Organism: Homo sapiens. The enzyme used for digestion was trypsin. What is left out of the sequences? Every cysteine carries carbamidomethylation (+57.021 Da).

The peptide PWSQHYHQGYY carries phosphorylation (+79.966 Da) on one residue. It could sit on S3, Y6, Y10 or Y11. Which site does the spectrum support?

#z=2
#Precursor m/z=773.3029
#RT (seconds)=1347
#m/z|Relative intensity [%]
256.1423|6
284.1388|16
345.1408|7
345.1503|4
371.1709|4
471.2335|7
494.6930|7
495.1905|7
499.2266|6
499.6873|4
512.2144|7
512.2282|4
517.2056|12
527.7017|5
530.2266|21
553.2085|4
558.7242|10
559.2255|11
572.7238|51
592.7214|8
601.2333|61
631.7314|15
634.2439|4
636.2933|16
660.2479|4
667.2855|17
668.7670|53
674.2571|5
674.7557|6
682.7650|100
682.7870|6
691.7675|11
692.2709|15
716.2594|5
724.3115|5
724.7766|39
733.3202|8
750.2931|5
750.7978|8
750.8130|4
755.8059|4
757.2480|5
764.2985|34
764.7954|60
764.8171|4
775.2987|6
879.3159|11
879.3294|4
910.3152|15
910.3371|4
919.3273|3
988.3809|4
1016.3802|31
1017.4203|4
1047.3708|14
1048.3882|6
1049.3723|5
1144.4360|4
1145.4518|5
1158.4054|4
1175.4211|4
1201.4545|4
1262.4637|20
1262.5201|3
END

The fragment evidence, b5 at 636.2933, y6 at 910.3152 and y7 at 1047.3708, agrees with Y6 but not with S3. There is a fit between b8^2 at 572.7238, b9^2 at 601.2333 and b7 at 1016.3802 and Y6, and none between b8^2 at 572.7238, b9^2 at 601.2333 and b7 at 1016.3802 and Y10. b8^2 at 572.7238, b9^2 at 601.2333 and b10^2 at 682.7650 can be matched with the modification on Y6, but not with it on Y11. The site turns out to be Y6: PWSQHY(ph)HQGYY.

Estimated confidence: confident
Peak identities: {"682.7650": "b10^2", "601.2333": "b9^2", "764.7954": "precursor-17^2", "572.7238": "b8^2", "724.7766": "y10^2", "764.2985": "precursor-18^2", "1016.3802": "b7", "530.2266": "y4", "1262.4637": "y9", "667.2855": "y5", "636.2933": "b5", "284.1388": "b2", "910.3152": "y6", "631.7314": "y9^2", "1047.3708": "y7", "879.3159": "b6", "592.7214": "b9-17^2", "345.1408": "y2", "512.2144": "y4-18", "471.2335": "a4", "499.2266": "b4", "256.1423": "a2", "674.7557": "b10-17^2+i", "716.2594": "y10-17^2", "724.3115": "precursor-98^2", "674.2571": "b10-17^2", "499.6873": "b7-18^2", "1175.4211": "y8", "1158.4054": "y8-17", "371.1709": "b3", "1144.4360": "b8", "988.3809": "a7", "1201.4545": "b9"}